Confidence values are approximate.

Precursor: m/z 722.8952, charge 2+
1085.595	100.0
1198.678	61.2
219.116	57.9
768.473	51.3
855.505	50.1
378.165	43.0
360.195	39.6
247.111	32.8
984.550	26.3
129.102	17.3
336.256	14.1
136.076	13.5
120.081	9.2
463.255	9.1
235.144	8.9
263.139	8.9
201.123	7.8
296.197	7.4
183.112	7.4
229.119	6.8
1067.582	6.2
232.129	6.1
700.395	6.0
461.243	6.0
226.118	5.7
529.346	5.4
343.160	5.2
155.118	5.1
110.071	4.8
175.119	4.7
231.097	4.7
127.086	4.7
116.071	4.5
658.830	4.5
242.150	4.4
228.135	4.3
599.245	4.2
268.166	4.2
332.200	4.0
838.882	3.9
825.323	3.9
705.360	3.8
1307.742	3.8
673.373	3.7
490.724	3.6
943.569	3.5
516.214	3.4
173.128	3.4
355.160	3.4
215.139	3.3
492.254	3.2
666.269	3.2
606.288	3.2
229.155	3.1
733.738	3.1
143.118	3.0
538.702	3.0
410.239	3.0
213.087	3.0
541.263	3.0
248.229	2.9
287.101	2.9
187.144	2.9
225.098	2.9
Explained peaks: 175.119 (y(1)); 183.112 (b(2)-64); 187.144 (int(IT-28)); 213.087 (int(TE-18)); 215.139 (int(IT)); 219.116 (a(2)); 231.097 (int(TE)); 242.150 (int(LQ)); 247.111 (b(2)); 296.197 (b(3)-64); 332.200 (a(3)); 360.195 (b(3)); 461.243 (b(4)); 529.346 (y(4)); 768.473 (y(7)); 855.505 (y(8)); 984.550 (y(9)); 1067.582 (y(10)-18); 1085.595 (y(10)); 1198.678 (y(11))
Best candidate: M(ox)VITESPAALQLR
Assignment confidence: secure, 99%
Chemical formula: C62H109N17O20S
Theoretical neutral mass: 1443.7756 Da
Bonds covered: 7 of 12
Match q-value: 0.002
Order not fixed by the main ion series: M1-V2, P7-A9, L10-L12

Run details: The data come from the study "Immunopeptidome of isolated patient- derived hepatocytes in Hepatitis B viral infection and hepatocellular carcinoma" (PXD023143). The sample was taken from Homo sapiens. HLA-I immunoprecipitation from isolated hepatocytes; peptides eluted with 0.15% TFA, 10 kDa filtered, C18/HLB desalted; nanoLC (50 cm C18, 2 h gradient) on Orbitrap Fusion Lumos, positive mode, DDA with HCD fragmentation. Sample conditions: extract: HLA-I bound peptides (immunoprecipitation). These peptides were analyzed without prior protease digestion. Peptides were fragmented with HCD and the spectra were recorded on Orbitrap Fusion Lumos.